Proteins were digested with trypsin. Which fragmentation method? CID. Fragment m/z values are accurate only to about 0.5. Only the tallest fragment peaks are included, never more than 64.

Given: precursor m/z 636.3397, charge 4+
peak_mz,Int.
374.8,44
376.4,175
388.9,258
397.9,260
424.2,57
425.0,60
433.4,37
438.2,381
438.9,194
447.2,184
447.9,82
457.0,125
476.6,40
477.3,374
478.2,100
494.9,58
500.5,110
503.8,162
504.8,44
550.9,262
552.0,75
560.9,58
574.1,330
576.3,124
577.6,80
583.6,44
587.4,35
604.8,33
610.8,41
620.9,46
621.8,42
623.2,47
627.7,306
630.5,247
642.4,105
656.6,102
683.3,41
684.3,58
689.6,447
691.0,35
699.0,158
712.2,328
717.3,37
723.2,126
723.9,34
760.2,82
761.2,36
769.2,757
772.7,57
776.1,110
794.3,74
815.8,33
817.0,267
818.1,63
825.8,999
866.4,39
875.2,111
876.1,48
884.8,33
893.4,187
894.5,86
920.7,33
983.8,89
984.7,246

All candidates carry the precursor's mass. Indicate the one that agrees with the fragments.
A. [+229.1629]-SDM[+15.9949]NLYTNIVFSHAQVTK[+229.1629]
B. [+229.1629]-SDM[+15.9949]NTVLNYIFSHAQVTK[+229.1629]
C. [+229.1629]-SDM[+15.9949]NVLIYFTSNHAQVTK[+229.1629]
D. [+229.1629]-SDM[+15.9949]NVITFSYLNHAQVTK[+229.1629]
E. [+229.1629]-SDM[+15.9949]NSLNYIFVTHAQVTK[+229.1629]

Answer: B
Matches among the b and y ions: 9 for A, 17 for B, 7 for C, 8 for D and 10 for E.

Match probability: 0.99
Peak identities: 376.4 (y1), 477.3 (y2), 576.3 (y3), 457.0 (y6^2), 500.5 (y7^2), 574.1 (y8^2), 630.5 (y9^2), 712.2 (y10^2), 769.2 (y11^2), 825.8 (y12^2), 550.9 (y12^3), 875.2 (y13^2), 794.3 (b5), 893.4 (b6), 642.4 (b9^2), 699.0 (b10^2), 478.2 (y2 M+1), 894.5 (b6 M+1)